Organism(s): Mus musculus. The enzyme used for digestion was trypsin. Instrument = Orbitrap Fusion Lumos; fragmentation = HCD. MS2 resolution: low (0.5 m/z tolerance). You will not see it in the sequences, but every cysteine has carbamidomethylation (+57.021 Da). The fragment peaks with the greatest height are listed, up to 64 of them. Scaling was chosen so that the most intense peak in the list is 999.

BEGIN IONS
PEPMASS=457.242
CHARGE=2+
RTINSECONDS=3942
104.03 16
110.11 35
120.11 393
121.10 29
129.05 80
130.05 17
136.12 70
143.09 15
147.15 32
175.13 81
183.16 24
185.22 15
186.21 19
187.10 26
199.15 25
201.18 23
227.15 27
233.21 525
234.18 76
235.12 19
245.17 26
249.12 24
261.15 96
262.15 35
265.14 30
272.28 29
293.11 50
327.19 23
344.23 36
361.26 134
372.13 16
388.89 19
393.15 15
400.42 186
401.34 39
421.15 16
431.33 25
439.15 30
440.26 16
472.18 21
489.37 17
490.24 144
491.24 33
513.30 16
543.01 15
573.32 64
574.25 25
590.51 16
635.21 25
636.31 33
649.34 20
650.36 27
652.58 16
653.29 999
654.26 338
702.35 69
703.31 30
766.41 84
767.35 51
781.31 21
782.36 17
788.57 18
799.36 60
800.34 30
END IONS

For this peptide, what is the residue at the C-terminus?
Arginine, i.e. R.

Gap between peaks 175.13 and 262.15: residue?
The gap comes to 87.02. The residue that fits is serine (S), residue mass 87.03.

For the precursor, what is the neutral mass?
912.469 Da; that is (m/z − 1.00728) times 2.

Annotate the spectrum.
y1 +R = 175.13, y2 +S = 262.15, y3 +V = 361.26, y4 +E = 490.24, y5 +Y = 653.29, y5²⁺ = 327.19, y6 +I = 766.41, b2 +FI = 261.15, y2-NH3 = 245.17, y3-NH3 = 344.23, y4-H2O = 472.18, y5-NH3 = 636.31, a2 = 233.21, immonium Y = 136.12, y4 iso1 = 491.24, y5 iso1 = 654.26, y6 iso1 = 767.35

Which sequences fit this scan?
FIYEVSR (confidence 0.99)

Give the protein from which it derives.
Alpha-fetoprotein (Afp, P02772), residues 158 to 164.

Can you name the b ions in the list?
b2.

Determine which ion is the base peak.
The peak at m/z 653.29 belongs to y5, i.e. the last 5 residues (YEVSR), charge 1+.

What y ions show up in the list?
y1, y2, y3, y4, y5 and y6.